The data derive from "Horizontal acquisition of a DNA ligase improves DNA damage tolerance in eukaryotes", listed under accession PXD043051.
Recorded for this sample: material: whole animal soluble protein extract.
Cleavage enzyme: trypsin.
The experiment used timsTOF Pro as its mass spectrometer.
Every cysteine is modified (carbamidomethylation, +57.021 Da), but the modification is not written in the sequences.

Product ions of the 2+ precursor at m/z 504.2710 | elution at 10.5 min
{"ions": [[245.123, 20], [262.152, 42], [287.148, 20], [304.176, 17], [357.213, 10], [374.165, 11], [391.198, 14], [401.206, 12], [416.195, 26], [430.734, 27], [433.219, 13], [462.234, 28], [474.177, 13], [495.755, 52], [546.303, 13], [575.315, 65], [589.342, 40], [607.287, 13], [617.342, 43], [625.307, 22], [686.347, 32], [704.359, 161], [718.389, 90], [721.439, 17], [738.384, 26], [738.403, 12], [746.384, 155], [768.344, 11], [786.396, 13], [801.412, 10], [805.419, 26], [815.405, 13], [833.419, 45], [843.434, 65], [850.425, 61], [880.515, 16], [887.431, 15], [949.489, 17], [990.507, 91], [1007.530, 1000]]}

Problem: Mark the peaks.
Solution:
262.152	y2
391.198	y3
462.234	y4
575.315	y5
704.359	y6
430.734	y7 2+
304.176	b2
433.219	b3
546.303	b4
617.342	b5
746.384	b6
833.419	b7
245.123	y2-NH3
374.165	y3-NH3
686.347	y6-H2O
843.434	y7-NH3
287.148	b2-NH3
416.195	b3-NH3
815.405	b7-H2O
718.389	a6
805.419	a7
495.755	precursor-NH3 2+
1007.530	precursor
401.206	int. LAES

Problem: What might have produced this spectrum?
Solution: FRELAESR
Estimated confidence: firm

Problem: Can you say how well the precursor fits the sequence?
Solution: The mass error is +7.8 ppm, as the calculated m/z is 504.2671.